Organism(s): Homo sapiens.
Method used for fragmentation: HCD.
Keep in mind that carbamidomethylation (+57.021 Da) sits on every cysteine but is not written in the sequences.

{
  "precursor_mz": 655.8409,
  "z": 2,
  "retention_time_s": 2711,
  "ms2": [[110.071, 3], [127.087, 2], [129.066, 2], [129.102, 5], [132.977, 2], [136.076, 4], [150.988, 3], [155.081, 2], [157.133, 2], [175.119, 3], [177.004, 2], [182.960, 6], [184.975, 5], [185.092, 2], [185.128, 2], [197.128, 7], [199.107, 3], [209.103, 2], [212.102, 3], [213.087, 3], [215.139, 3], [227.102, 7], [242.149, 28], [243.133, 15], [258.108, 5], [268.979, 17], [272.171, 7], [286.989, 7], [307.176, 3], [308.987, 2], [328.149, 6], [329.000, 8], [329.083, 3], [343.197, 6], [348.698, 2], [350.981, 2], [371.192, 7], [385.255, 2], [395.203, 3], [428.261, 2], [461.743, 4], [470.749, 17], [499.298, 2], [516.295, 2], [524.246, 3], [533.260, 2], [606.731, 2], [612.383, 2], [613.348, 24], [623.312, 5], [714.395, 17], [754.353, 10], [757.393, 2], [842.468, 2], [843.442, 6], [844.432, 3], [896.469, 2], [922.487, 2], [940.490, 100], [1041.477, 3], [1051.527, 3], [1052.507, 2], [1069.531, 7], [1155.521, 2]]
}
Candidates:
* GALEPETPMLPR (confidence 99%)
Modifications: none
Molecular formula: C57H95N15O18S
Monoisotopic mass: 1309.6700 Da
Precursor mass error: -2.1 ppm
Bonds covered: 10 of 11
Protein match: Reticulon-1 (RTN1, Q16799)
Species: Homo sapiens
Observed mass: 1309.667 Da
Annotation:
175.12	y1
272.17	y2
385.26	y3
516.30	y4
613.35	y5
714.40	y6
843.44	y7
940.49	y8
470.75	y8²⁺
1069.53	y9
129.07	b2
242.15	b3
371.19	b4
348.70	y6-H2O²⁺
922.49	y8-H2O
461.74	y8-H2O²⁺
1051.53	y9-H2O
1052.51	y9-NH3
343.20	a4
157.13	int. AL-CO
185.13	int. AL
199.11	int. TP
215.14	int. LE-CO
227.10	int. EP
243.13	int. LE
328.15	int. PET